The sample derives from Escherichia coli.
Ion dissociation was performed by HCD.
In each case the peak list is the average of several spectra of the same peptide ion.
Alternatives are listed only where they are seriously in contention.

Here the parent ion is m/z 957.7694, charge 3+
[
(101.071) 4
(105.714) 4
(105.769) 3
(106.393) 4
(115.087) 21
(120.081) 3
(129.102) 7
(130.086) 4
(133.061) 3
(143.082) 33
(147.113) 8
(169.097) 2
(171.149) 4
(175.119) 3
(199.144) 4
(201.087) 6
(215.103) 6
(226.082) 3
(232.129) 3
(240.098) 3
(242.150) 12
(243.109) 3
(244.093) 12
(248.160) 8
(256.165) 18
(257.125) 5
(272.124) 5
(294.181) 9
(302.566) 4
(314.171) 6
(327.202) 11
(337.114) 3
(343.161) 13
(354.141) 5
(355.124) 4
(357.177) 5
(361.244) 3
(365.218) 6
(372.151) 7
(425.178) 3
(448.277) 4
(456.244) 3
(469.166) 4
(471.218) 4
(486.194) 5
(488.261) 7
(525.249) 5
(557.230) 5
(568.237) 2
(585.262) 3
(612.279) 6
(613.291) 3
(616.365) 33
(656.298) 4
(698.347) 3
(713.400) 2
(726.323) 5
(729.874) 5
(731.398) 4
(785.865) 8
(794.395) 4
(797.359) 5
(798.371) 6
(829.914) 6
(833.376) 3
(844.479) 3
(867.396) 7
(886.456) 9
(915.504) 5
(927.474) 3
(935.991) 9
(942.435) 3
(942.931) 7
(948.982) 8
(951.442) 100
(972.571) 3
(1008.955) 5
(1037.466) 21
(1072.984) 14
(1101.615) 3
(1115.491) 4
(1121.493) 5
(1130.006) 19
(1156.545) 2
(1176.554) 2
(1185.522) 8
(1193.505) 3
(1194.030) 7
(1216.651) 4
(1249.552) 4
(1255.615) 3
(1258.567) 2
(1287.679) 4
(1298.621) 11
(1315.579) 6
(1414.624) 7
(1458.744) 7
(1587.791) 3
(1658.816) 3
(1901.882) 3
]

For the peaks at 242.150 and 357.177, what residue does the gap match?
A residue mass of 115.027, that of aspartate (D), matches the observed gap of 115.027.

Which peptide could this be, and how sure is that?
  (+43.01)-VVDQQNAGDPAYRPMAGNFANSC(+57.02)AFK	0.99

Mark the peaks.
m/z 101.071: immonium Q
m/z 115.087: a1
m/z 120.081: immonium F
m/z 129.102: y1-H2O
m/z 130.086: y1-NH3
m/z 143.082: b1
m/z 147.113: y1
m/z 169.097: internal PA
m/z 215.103: internal VD
m/z 242.150: b2
m/z 243.109: internal QN
m/z 244.093: internal DQ
m/z 257.125: internal QQ
m/z 294.181: y2
m/z 343.161: internal VDQ
m/z 357.177: b3
m/z 365.218: y3
m/z 372.151: internal DQQ
m/z 456.244: internal RPMA
m/z 471.218: internal VDQQ
m/z 486.194: internal DQQN
m/z 488.261: internal PAYR
m/z 525.249: y4
m/z 612.279: y5
m/z 613.291: b5
m/z 726.323: y6
m/z 785.865: y14 2+
m/z 797.359: y7
m/z 798.371: b7
m/z 867.396: y15 2+
m/z 942.435: y17-H2O 2+
m/z 942.931: y17-NH3 2+
m/z 951.442: y17 2+
m/z 1008.955: y18 2+
m/z 1037.466: y19 2+
m/z 1072.984: y20 2+
m/z 1115.491: y10
m/z 1121.493: b11-NH3
m/z 1130.006: y21 2+
m/z 1185.522: y22-NH3 2+
m/z 1194.030: y22 2+
m/z 1249.552: y23-NH3 2+
m/z 1315.579: y24 2+
m/z 1414.624: y13
m/z 1901.882: y17

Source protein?
Malate synthase G (glcB, P37330), residues 666 to 691.

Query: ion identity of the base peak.
m/z 951.442 is assigned as y17 2+, that is, the last 17 residues (PAYRPMAGNFANSCAFK), charge 2+.